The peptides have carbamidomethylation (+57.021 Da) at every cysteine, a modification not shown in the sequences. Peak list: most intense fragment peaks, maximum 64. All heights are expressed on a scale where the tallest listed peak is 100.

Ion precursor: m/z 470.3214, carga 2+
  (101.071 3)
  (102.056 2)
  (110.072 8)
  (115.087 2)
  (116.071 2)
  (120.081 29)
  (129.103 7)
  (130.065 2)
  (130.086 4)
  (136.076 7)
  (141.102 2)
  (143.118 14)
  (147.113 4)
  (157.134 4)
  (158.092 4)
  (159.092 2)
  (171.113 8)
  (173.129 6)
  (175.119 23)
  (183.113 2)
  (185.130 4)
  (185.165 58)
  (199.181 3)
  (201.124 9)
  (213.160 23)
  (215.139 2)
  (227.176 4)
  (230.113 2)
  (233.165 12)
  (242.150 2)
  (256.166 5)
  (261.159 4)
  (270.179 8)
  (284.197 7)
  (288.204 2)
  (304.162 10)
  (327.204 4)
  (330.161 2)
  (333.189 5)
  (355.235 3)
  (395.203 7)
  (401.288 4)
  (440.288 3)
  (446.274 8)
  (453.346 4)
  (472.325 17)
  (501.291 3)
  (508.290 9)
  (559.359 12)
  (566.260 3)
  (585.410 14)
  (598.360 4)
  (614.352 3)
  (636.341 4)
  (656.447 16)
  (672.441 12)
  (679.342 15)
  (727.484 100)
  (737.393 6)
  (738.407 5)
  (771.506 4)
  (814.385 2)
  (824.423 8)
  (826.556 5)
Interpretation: LVAAIALLR
ID confidence: 99%
Next best: n/a
Mods: none | Formula: C44H82N12O10 | Mass error: +0.6 ppm | Cleavages seen: 8 of 8 | Source protein: Uncharacterized protein (Tb05.30H13.1040, Q57V95) | Protein's organism: Trypanosoma brucei
Explained peaks:
- VA-CO internal, 143.118
- AI-CO internal, 157.134
- y(1)-NH3, 158.092
- VA internal, 171.113
- y(1), 175.119
- AI internal, 185.130
- a(2), 185.165
- LL-CO internal, 199.181
- b(2), 213.160
- LL internal, 227.176
- VAA internal, 242.150
- AAI internal, 256.166
- b(3), 284.197
- y(2), 288.204
- AAIA internal, 327.204
- b(4), 355.235
- y(3), 401.288
- y(4), 472.325
- y(5), 585.410
- y(6), 656.447
- y(7), 727.484
- y(8), 826.556

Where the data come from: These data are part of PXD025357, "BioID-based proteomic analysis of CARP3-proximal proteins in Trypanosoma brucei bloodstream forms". Sample source (organism): Trypanosoma brucei. BioID streptavidin enrichment; short SDS-PAGE single band, reduction, alkylation, in-gel trypsin digest; nanoLC C18 108 min gradient on Q Exactive, positive mode, top-12 data-dependent HCD. Recorded for this sample: material: cells; time: bloodstream form. Peptides were generated by digestion with trypsin. Instrument used: Q Exactive. Peaks come from MaxQuant's processed lists, in which most multiply charged fragments are given as 1+.